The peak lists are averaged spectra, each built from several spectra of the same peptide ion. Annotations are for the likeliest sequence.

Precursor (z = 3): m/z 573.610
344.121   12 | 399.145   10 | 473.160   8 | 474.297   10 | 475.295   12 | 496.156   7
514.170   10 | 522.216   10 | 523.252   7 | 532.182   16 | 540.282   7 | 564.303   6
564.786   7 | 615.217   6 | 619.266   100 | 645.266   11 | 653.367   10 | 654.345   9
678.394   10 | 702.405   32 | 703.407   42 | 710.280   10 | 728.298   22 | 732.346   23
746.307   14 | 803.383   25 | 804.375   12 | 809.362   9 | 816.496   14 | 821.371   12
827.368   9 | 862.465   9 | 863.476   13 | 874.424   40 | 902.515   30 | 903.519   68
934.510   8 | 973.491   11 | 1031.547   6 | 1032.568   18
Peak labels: 522.216 y4 | 619.266 y5 | 732.346 y6 | 803.383 y7 | 874.424 y8 | 973.491 y9 | 532.182 b5 | 645.266 b6 | 746.307 b7 | 399.145 b4-H2O | 514.170 b5-H2O | 728.298 b7-H2O | 827.368 b8-H2O | 344.121 int PMD | 473.160 int PMDE | 804.375 y7 iso1
Suggested sequence: ETDADITVAALPMDEK (prob. 99%)
Mods: none | Chemical formula: C72H119N17O29S | Calculated mass: 1717.8080 Da | Explained intensity: 48% | Bond coverage: 8 of 15

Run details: The biological source of the sample is Zea mays. Note that fragmentation was by CID.